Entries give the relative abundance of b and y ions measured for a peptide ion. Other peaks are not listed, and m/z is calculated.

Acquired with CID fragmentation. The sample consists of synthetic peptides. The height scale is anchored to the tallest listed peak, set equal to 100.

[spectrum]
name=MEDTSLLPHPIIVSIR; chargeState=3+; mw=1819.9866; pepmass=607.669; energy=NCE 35
175.119 | 1 = y1
188.121 | 1 = y3(2+)
261.090 | 10 = b2
288.203 | 1 = y2
294.197 | 1 = y5(2+)
375.235 | 1 = y3
376.117 | 4 = b3
399.266 | 4 = y7(2+)
467.795 | 6 = y8(2+)
474.303 | 2 = y4
477.165 | 6 = b4
512.742 | 2 = b9(2+)
516.322 | 16 = y9(2+)
561.268 | 1 = b10(2+)
564.197 | 6 = b5
572.864 | 16 = y10(2+)
587.388 | 4 = y5
617.810 | 1 = b11(2+)
629.406 | 15 = y11(2+)
672.922 | 26 = y12(2+)
674.352 | 5 = b12(2+)
677.281 | 5 = b6
700.472 | 1 = y6
723.446 | 23 = y13(2+)
723.887 | 23 = b13(2+)
767.403 | 1 = b14(2+)
780.959 | 100 = y14(2+)
790.365 | 5 = b7
797.524 | 13 = y7
845.480 | 28 = y15(2+)
887.418 | 1 = b8
934.583 | 1 = y8
1024.477 | 1 = b9
1031.636 | 7 = y9
1144.720 | 1 = y10
1234.614 | 1 = b11
1257.804 | 1 = y11
1344.836 | 1 = y12
1445.884 | 1 = y13

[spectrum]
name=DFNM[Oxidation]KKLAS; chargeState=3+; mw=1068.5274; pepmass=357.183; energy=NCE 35
106.050 | 3 = y1
177.087 | 1 = y2
263.103 | 12 = b2
273.684 | 2 = y5(2+)
290.171 | 1 = y3
326.642 | 3 = b5(2+)
347.202 | 11 = y6(2+)
377.146 | 2 = b3
390.689 | 1 = b6(2+)
404.223 | 100 = y7(2+)
418.266 | 3 = y4
447.231 | 2 = b7(2+)
477.758 | 23 = y8(2+)
482.750 | 67 = b8(2+)
524.181 | 1 = b4
546.361 | 1 = y5
652.276 | 1 = b5
693.396 | 1 = y6
780.371 | 1 = b6

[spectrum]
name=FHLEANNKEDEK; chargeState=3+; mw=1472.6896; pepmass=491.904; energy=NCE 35
138.581 | 1 = y2(2+)
143.071 | 1 = b2(2+)
147.113 | 1 = y1
196.095 | 1 = y3(2+)
260.616 | 1 = y4(2+)
264.134 | 1 = b4(2+)
276.155 | 39 = y2
285.135 | 44 = b2
299.653 | 1 = b5(2+)
324.664 | 1 = y5(2+)
381.685 | 1 = y6(2+)
391.182 | 2 = y3
398.219 | 11 = b3
413.696 | 1 = b7(2+)
438.707 | 1 = y7(2+)
474.225 | 18 = y8(2+)
477.743 | 2 = b8(2+)
520.225 | 6 = y4
527.261 | 9 = b4
538.746 | 10 = y9(2+)
542.265 | 3 = b9(2+)
598.298 | 3 = b5
599.778 | 100 = b10(2+)
648.320 | 2 = y5
663.818 | 11 = y11(2+)
664.299 | 11 = b11(2+)
712.341 | 3 = b6
762.363 | 1 = y6
826.384 | 3 = b7
876.406 | 1 = y7
947.443 | 1 = y8
954.479 | 1 = b8
1076.485 | 1 = y9
1083.522 | 1 = b9
1198.549 | 1 = b10

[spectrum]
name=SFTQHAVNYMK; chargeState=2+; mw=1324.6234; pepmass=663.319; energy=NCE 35
235.108 | 6 = b2
278.153 | 8 = y2
301.140 | 1 = b5(2+)
336.155 | 5 = b3
363.186 | 1 = y6(2+)
386.193 | 1 = b7(2+)
431.716 | 11 = y7(2+)
441.217 | 9 = y3
443.214 | 1 = b8(2+)
464.214 | 1 = b4
495.745 | 4 = y8(2+)
524.746 | 5 = b9(2+)
546.269 | 59 = y9(2+)
555.260 | 30 = y4
590.266 | 1 = b10(2+)
601.273 | 16 = b5
619.803 | 6 = y10(2+)
654.328 | 100 = y5
672.310 | 8 = b6
725.365 | 46 = y6
771.378 | 20 = b7
862.424 | 63 = y7
885.421 | 12 = b8
990.483 | 14 = y8
1048.485 | 21 = b9
1091.530 | 16 = y9
1179.525 | 19 = b10
1238.599 | 1 = y10